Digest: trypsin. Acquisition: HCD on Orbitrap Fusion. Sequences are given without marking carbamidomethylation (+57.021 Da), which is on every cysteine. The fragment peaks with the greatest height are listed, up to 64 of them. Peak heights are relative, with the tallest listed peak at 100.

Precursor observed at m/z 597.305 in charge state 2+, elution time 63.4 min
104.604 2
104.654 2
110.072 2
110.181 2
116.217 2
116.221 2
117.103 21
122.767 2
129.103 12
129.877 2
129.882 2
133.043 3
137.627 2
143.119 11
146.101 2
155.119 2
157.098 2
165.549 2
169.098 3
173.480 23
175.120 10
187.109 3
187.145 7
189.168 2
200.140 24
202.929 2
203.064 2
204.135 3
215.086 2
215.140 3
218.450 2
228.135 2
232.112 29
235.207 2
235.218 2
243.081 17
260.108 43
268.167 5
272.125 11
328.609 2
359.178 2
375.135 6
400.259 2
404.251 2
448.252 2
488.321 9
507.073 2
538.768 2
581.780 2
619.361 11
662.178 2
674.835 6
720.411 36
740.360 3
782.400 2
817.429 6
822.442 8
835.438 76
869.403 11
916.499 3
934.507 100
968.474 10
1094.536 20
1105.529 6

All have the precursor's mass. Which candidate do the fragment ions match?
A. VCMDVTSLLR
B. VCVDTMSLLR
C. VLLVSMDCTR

It is B, VCVDTMSLLR. How many b and y ions does each candidate match? 5 for A, 9 for B and 2 for C.

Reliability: secure
Fragment annotation:
133.043 → imm(C(cam))
175.120 → y1
232.112 → a2
260.108 → b2
359.178 → b3
375.135 → CVD internal
488.321 → y4
538.768 → y9-H2O^2+
619.361 → y5
720.411 → y6
817.429 → y7-H2O
835.438 → y7
916.499 → y8-H2O
934.507 → y8
1094.536 → y9